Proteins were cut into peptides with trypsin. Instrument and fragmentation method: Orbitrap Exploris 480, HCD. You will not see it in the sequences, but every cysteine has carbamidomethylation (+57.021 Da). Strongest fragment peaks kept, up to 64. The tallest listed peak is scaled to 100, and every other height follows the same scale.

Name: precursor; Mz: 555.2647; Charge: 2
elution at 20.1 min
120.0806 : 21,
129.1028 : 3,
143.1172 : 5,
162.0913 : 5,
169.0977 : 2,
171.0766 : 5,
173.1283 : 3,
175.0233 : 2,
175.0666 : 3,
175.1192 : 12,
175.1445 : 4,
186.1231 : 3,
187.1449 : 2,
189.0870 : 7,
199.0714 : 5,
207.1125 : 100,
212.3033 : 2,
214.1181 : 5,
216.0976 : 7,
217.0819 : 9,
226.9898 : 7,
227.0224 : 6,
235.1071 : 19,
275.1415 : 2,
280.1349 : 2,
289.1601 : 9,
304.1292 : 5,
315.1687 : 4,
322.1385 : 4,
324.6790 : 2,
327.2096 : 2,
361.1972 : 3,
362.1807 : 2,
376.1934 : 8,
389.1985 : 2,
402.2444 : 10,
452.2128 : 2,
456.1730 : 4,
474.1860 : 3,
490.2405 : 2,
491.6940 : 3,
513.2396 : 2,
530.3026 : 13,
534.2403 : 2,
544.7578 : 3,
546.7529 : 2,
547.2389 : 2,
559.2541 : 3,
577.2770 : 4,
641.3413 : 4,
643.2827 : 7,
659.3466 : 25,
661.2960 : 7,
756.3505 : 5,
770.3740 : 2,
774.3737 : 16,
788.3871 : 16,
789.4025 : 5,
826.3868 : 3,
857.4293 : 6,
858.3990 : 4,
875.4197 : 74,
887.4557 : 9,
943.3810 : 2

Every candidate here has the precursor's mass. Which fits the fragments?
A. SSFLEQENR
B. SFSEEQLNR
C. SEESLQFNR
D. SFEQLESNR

Answer: B

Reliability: near certain
Peaks accounted for: 175.1192 y1, 289.1601 y2, 402.2444 y3, 530.3026 y4, 659.3466 y5, 788.3871 y6, 875.4197 y7, 235.1071 b2, 322.1385 b3, 770.3740 y6-H2O, 858.3990 y7-NH3, 304.1292 b3-H2O, 207.1125 a2, 546.7529 prec-NH3++, 189.0870 int SE-CO, 199.0714 int SE-H2O, 217.0819 int SE, 120.0806 Imm-F